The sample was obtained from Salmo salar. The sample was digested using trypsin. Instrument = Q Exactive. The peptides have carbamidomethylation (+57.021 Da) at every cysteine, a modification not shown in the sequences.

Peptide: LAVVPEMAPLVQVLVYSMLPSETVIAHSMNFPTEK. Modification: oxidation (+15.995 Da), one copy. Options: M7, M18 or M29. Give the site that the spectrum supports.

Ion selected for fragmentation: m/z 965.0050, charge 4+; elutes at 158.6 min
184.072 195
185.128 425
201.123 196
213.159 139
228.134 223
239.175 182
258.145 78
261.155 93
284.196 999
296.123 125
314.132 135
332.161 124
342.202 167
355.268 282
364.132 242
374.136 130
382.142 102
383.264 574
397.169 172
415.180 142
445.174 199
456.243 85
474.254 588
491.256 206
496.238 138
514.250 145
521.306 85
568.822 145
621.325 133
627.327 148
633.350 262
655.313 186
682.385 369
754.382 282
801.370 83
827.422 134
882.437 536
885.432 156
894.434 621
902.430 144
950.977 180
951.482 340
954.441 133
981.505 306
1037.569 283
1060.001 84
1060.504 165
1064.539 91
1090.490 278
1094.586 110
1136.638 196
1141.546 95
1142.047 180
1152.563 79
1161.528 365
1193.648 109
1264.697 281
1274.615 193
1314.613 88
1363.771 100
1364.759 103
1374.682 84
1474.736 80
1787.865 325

b10 at 1037.569, b11 at 1136.638 and b12 at 1264.697 can be matched with the modification on M7, but not with it on M18. Compatible with y16 2+ at 894.434, y10 at 1161.528 and y16 at 1787.865: M7. Not compatible: M29. The modified residue is M7: LAVVPEM[Oxidation]APLVQVLVYSMLPSETVIAHSMNFPTEK.

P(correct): 0.99
Fragment annotation: 474.254 y4 | 621.325 y5 | 1090.490 y9 | 1161.528 y10 | 1274.615 y11 | 1474.736 y13 | 1787.865 y16 | 894.434 y16 2+ | 950.977 y17 2+ | 1060.001 y19 2+ | 1141.546 y20 2+ | 185.128 b2 | 284.196 b3 | 383.264 b4 | 827.422 b8 | 1037.569 b10 | 1136.638 b11 | 1264.697 b12 | 1363.771 b13 | 258.145 y2-H2O | 456.243 y4-H2O | 885.432 y16-H2O 2+ | 355.268 a4 | 201.123 internal TV | 213.159 internal LV | 228.134 internal VQ | 296.123 internal PSE-H2O | 314.132 internal PSE | 332.161 internal SML | 364.132 internal YSM-H2O | 374.136 internal PEM[Oxidation] | 382.142 internal YSM | 415.180 internal PSET | 445.174 internal PEM[Oxidation]A | 514.250 internal PSETV | 655.313 internal PEM[Oxidation]APL | 951.482 y17 2+ isotope | 1060.504 y19 2+ isotope | 1142.047 y20 2+ isotope